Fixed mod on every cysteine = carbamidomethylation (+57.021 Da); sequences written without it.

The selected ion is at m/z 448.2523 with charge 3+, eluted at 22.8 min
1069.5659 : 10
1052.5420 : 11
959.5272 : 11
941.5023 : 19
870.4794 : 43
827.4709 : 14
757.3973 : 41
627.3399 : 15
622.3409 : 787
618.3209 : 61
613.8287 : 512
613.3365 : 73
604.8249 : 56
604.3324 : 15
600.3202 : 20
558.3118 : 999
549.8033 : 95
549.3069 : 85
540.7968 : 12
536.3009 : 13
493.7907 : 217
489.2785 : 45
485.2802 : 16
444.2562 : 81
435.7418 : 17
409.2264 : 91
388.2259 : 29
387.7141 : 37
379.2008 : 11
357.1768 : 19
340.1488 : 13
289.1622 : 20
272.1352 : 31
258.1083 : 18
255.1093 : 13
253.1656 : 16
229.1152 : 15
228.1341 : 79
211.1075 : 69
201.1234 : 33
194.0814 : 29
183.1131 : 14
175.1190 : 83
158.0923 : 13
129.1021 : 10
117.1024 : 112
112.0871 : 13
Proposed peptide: VQEVLRETVNR (firm)
PTMs: none
Intensity explained: 88%
Residues the ladder does not order: none
Annotation: {"175.12": "y1 +R", "289.16": "y2 +N", "388.23": "y3 +V", "489.28": "y4 +T", "618.32": "y5 +E", "387.71": "y6^2 +R", "444.26": "y7^2 +L", "493.79": "y8^2 +V", "558.31": "y9^2 +E", "622.34": "y10^2 +Q", "228.13": "b2 +VQ", "357.18": "b3 +E", "158.09": "y1-NH3", "272.14": "y2-NH3", "757.40": "y6-NH3", "379.20": "y6-NH3^2", "870.48": "y7-NH3", "435.74": "y7-NH3^2", "485.28": "y8-NH3^2", "549.31": "y9-H2O^2", "549.80": "y9-NH3^2", "613.34": "y10-H2O^2", "613.83": "y10-NH3^2", "211.11": "b2-NH3", "340.15": "b3-NH3", "183.11": "int TV-H2O", "201.12": "int TV", "258.11": "int QE", "112.09": "immonium R-NH3"}

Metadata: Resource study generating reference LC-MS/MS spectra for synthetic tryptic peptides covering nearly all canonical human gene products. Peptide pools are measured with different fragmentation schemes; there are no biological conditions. Experimental condition: run type: standard. Precursors were fragmented using HCD. Origin: chemical peptide synthesis.